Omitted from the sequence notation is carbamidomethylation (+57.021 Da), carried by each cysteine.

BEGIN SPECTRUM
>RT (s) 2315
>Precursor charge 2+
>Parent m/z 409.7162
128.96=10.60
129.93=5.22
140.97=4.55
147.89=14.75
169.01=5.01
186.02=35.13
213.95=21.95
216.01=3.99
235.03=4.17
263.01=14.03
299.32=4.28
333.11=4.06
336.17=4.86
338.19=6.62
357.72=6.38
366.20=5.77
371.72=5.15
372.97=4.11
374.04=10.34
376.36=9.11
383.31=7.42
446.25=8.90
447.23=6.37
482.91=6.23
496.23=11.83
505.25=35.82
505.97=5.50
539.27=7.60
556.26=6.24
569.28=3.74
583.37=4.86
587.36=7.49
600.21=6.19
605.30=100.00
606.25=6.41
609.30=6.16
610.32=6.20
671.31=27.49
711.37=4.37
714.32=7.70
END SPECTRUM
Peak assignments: 147.89 [y1], 186.02 [a2], 213.95 [b2], 263.01 [y2], 376.36 [y3], 539.27 [b5-NH3], 556.26 [b5], 587.36 [y5-H2O], 605.30 [y5], 606.25 [y5+i], 671.31 [b6]
Hits:
* NVKTLDE: 99%
PTMs: none
Molecular formula: C34H59N9O14
Matched intensity: 55%
Cleavages seen: 4 of 6
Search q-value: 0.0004
Source protein: Ribosome-associated protein oga1 (oga1, O42914)
Organism: Schizosaccharomyces pombe
Neutral mass: 817.418 Da
Residues whose order the peaks leave open: N1-V2, K3-T4

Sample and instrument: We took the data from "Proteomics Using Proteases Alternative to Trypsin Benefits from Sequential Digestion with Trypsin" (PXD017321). Organism of origin: Schizosaccharomyces pombe OY26. For these measurements the instrument was LTQ Orbitrap Elite and fragmentation was done by CID. Fragments were measured at unit resolution, so match them within 0.5 m/z.